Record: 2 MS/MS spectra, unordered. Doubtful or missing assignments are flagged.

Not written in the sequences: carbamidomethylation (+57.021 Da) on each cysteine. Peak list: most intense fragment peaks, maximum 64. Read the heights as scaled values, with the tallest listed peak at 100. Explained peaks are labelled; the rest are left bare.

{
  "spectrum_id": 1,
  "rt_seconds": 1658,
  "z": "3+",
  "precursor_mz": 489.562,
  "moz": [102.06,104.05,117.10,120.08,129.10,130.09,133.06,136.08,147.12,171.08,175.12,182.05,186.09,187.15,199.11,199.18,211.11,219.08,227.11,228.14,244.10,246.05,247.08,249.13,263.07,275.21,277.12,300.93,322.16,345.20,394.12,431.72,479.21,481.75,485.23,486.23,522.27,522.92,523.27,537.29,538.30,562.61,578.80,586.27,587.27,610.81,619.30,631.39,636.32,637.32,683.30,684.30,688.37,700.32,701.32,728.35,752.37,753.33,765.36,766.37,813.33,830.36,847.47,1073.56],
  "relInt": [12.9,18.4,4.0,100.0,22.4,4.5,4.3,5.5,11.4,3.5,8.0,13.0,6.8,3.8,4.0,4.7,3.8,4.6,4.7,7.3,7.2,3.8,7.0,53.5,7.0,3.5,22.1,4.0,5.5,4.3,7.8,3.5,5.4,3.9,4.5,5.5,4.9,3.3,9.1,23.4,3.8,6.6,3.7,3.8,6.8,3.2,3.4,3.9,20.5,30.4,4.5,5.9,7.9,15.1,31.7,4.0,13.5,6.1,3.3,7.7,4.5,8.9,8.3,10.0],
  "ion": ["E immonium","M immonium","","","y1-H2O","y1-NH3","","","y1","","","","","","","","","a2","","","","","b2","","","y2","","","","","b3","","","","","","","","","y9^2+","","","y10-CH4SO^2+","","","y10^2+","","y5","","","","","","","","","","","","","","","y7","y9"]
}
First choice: MDM(+15.99)PESEENLKK
Estimated probability: 0.65
Also possible: M(+15.99)DMPESEENLKK (0.30)
Source protein: GTPase Obg (obgE, A0A2R7ZZN9)

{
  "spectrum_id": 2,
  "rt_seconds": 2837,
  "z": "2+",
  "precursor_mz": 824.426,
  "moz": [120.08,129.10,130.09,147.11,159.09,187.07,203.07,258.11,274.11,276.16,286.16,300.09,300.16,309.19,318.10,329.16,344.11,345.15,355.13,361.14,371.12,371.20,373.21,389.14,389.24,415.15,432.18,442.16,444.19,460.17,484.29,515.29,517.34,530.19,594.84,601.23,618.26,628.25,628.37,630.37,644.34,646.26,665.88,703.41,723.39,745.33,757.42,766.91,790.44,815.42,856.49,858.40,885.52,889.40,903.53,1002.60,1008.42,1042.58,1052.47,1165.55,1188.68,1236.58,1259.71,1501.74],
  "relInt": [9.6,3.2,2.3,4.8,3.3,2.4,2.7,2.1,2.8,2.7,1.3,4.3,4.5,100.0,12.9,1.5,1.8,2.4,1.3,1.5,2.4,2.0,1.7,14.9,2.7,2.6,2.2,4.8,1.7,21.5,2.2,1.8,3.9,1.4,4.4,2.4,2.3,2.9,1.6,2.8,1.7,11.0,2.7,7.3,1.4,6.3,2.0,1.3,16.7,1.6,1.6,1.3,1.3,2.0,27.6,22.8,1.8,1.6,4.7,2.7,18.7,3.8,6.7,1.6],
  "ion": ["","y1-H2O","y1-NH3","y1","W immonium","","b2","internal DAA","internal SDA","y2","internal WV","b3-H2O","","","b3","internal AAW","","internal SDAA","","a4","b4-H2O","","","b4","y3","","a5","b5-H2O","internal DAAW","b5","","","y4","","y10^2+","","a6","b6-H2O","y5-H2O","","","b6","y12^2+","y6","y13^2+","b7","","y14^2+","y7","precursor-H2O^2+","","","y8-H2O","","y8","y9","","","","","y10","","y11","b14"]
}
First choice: DSDAAWVLSGEKLEK
Estimated probability: 0.99
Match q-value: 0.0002
Source protein: GTPase Obg (obgE, A0A2R7ZZN9)
Residues whose order the peaks leave open: G10-E11
Likely also present: GEIIAIYDADNTPEK (2+, m/z 824.92): 187.07 = b2; 300.16 = b3; 373.21 = y3; 484.29 = b5; 889.40 = y8; 1052.47 = y9; 1165.55 = y10

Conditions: Conditions of this sample: material: bacterial cells; medium: meat simulation medium; time: exponential growth phase. Proteolysis was carried out with trypsin. The instrument was Q Exactive HF-X, and the fragmentation method was HCD.